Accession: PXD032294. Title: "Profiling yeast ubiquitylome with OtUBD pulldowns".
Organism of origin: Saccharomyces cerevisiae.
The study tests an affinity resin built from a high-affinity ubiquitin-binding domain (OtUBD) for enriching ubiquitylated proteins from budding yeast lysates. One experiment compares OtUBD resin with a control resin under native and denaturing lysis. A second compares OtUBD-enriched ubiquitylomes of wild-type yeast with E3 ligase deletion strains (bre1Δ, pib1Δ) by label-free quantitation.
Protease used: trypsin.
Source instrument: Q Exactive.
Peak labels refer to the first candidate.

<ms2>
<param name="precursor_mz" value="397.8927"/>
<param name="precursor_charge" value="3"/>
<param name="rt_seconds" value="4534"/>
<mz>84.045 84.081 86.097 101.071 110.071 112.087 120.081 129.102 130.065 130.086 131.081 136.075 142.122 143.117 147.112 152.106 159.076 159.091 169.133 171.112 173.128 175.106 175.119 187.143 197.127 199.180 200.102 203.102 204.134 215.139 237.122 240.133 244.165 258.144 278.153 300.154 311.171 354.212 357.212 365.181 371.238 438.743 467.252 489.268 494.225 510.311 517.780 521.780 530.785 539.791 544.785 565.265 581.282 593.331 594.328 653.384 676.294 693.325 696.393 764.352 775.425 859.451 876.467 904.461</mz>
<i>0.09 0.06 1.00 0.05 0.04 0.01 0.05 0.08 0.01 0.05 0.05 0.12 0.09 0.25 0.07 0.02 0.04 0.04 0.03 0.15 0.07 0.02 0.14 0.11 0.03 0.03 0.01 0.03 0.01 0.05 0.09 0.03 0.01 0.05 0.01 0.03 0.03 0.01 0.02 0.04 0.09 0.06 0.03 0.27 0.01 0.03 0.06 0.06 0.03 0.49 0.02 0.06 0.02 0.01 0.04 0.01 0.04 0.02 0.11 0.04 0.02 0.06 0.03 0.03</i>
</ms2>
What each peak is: 86.097 imm. L/I | 112.087 imm. R-NH3 | 136.075 imm. Y | 159.091 imm. W | 175.106 int. TT-CO | 175.119 y1 | 187.143 a2 | 197.127 b2-H2O | 203.102 int. TT | 215.139 b2 | 354.212 y3-NH3 | 357.212 y5++ | 371.238 y3 | 438.743 y6++ | 489.268 y7++ | 510.311 y4-NH3 | 530.785 y8-H2O++ | 539.791 y8++ | 696.393 y5-NH3 | 859.451 y6-NH3
First choice: ITTYWRPVR
Probability: 99%
Next best: nothing close
Mods: none
Mass error: +0.2 ppm
Intensity explained: 57%
Backbone bonds with an ion: 6 of 8
Protein match: Tricalbin-1 (TCB1, Q12466)
Protein positions: 635-643
Organism: Saccharomyces cerevisiae
Neutral mass: 1190.656 Da
Stretches of unproven order: W5-R6, P7-V8